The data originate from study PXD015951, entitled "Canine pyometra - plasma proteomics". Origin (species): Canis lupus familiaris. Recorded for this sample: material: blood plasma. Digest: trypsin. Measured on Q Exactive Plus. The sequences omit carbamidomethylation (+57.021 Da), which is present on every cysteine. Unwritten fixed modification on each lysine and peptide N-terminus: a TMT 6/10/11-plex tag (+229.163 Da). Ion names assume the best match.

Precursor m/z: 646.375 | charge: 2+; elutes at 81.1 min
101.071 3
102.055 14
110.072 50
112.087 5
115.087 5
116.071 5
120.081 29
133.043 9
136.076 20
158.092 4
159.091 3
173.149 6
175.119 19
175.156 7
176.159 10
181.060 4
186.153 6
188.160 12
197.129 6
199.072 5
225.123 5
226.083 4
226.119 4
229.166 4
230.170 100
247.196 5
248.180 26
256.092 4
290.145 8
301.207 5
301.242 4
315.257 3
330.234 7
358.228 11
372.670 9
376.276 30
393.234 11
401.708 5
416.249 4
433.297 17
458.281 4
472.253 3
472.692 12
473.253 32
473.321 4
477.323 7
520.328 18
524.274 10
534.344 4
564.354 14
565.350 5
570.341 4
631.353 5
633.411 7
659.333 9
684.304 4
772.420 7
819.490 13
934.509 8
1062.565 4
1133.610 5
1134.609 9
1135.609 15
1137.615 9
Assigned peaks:
376.276 y1
433.297 y2
520.328 y3
633.411 y4
819.490 y5
934.509 y6
358.228 b1
473.253 b2
659.333 b3
772.420 b4
330.234 a1
101.071 imm Q
159.091 imm W
230.170 cleaved tag
Call: QDWLSGK (high, 99%)
Chemical formula: C53[13C]8H96N12[15N]2O16
Share of listed intensity explained: 38%
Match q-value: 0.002
Precursor neutral mass: 1290.735 Da
Specificity: one end was not made by the enzyme
Order taken from the database: none